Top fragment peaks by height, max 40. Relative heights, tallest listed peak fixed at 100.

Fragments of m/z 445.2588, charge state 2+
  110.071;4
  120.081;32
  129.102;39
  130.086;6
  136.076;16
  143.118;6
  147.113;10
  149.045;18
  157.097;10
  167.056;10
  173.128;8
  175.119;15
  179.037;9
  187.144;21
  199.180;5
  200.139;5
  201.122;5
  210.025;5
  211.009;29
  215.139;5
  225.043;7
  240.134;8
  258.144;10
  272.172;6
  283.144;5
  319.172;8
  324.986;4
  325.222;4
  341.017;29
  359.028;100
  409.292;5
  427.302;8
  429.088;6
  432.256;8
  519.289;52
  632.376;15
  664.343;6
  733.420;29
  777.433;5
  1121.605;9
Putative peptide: GVTISLGSR, 99%
Modified residues: none; Matched intensity: 33%; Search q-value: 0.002; Observed mass: 888.503 Da; Residues the ladder does not order: G1-V2, G7-S8
Peak labels: y1+ at 175.12; y3+ at 319.17; y4+ at 432.26; y5+ at 519.29; y6+ at 632.38; y7+ at 733.42; b2+ at 157.10; b3+ at 258.14; b3-H2O+ at 240.13; a2+ at 129.10

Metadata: Digested with trypsin. Processing: isotope clusters collapsed and converted to charge 1; other peaks left as measured.